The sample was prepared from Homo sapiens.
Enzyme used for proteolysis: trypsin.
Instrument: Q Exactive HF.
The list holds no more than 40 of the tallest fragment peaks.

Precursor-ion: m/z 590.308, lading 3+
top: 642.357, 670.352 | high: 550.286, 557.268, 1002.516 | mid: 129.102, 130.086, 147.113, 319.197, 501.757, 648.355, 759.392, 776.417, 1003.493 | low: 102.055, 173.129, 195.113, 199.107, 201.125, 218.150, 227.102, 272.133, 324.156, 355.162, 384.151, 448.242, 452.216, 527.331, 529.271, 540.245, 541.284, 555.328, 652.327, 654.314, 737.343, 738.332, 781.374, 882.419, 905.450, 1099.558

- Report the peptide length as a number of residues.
  The peptide has 16 residues.

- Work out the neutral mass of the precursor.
  1767.902 Da, calculated as (m/z − 1.00728) × 3.

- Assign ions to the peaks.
  670.35 b6, 642.36 a6, 557.27 b5, 550.29 y10^2, 1002.52 y9, 501.76 y9^2, 147.11 y1, 129.10 y1-18, 319.20 y3, 776.42 y7, 648.36 y6, 759.39 y7-17, 130.09 y1-17, 324.16 PPE internal, 218.15 y2, 384.15 b3-17, 227.10 PE internal, 195.11 PP internal, 905.45 y8, 199.11 PE-28 internal, 1099.56 y10, 541.28 y10-18^2, 540.25 b5-17, 355.16 PEQ internal, 452.22 PPEQ internal, 448.24 y4, 652.33 b12-18^2, 272.13 b2, 201.13 y2-17, 102.06 immonium E, 529.27 a5

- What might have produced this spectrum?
  DREVGIPPEQSLETAK
Match confidence: very strong
Could also be: none in contention

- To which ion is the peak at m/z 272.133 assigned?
  mz=272.133; ion=b2; description=the first 2 residues (DR), charge 1+